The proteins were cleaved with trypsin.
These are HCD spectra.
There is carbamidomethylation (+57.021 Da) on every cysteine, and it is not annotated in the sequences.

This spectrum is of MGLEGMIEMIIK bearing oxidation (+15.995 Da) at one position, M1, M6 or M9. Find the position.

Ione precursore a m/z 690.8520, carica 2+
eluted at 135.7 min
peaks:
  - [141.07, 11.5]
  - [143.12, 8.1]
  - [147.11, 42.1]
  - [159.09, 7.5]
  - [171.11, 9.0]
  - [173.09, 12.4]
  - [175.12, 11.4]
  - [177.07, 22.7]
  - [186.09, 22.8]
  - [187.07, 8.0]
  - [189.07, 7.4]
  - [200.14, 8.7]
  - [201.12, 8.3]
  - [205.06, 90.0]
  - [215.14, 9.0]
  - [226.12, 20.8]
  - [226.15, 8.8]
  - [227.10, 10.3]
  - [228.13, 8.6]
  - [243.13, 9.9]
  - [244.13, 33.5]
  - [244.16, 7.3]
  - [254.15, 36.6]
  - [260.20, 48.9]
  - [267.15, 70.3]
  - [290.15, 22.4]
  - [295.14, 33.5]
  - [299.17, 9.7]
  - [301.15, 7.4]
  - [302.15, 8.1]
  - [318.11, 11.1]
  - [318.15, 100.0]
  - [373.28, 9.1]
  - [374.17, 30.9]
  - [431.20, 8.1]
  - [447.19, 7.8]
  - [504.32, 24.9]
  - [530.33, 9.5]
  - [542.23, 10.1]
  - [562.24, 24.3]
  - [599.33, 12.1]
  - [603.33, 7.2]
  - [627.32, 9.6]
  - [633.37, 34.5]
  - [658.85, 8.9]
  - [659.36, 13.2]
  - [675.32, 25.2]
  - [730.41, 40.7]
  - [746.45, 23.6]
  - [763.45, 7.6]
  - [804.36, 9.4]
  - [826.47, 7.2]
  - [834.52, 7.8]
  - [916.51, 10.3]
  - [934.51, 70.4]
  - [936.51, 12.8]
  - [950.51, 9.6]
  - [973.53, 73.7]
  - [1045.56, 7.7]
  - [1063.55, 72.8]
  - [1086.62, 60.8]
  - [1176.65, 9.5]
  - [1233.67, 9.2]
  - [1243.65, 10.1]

Ion evidence (b2 at 205.06, b3 at 318.15 and y9 at 1063.55) fits M1, not M6. Putting the modification on M1 matches b2 at 205.06, b3 at 318.15 and y9 at 1063.55; putting it on M9 does not. M(ox)GLEGMIEMIIK, with M1 as the site.

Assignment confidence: confident
Ions assigned: 147.11 -> y1; 260.20 -> y2; 373.28 -> y3; 504.32 -> y4; 633.37 -> y5; 746.45 -> y6; 934.51 -> y8; 1063.55 -> y9; 1176.65 -> y10; 1233.67 -> y11; 205.06 -> b2; 318.15 -> b3; 447.19 -> b4; 916.51 -> y8-H2O; 1045.56 -> y9-H2O; 141.07 -> b2-CH4SO; 254.15 -> b3-CH4SO; 177.07 -> a2; 290.15 -> a3; 658.85 -> precursor-CH4SO++; 143.12 -> int(GL-CO); 171.11 -> int(GL); 187.07 -> int(EG); 189.07 -> int(GM); 215.14 -> int(LE-CO); 243.13 -> int(LE); 302.15 -> int(GMI); 318.11 -> int(EGM); 374.17 -> int(MIE); 431.20 -> int(LEGM)